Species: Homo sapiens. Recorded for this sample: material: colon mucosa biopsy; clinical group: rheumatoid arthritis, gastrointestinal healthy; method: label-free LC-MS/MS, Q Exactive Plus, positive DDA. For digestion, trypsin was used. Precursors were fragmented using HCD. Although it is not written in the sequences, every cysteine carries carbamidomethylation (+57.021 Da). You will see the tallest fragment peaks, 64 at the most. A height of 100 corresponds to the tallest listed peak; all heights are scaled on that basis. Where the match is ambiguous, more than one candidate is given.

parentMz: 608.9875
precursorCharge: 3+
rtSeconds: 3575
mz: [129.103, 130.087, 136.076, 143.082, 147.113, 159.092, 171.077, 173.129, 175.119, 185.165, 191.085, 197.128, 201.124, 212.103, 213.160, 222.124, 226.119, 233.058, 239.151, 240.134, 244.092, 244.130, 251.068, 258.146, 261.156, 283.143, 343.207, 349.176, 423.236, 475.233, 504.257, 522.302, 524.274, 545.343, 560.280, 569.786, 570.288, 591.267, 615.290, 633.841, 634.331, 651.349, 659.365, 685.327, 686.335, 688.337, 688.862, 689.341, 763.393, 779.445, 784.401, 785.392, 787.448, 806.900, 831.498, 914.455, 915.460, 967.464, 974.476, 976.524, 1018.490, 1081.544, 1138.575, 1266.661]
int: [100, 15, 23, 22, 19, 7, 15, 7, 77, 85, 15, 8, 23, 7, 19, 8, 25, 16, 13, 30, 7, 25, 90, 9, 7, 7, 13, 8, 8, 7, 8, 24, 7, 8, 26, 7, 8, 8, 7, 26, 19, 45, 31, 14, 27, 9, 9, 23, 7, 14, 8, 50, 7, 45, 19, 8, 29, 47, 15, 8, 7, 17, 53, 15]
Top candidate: VISMQKGGNMKEVFTR (0.99)
Precursor mass error: +1.1 ppm | Intensity explained: 40% | Source protein: Creatine kinase B-type (CKB, P12277) | Residues: 237-252 | Order taken from the database: V1-I2, M4-Q5, G8-N9, F14-T15
Marked peaks: y1 (175.12); a2 (185.17); b2 (213.16); y3 (423.24); SMQK internal (475.23); y8-NH3 2+ (504.26); y4 (522.30); y10 2+ (569.79); y10 2+ M+1 (570.29); y11 2+ (633.84); y5-NH3 (634.33); y5 (651.35); y12-H2O 2+ (688.86); y12-NH3 2+ (689.34); y13 2+ (763.39); y6 (779.45); b8-NH3 (784.40); y14 2+ (806.90); b9 (915.46); y9 (1081.54); y10 (1138.58); y11 (1266.66)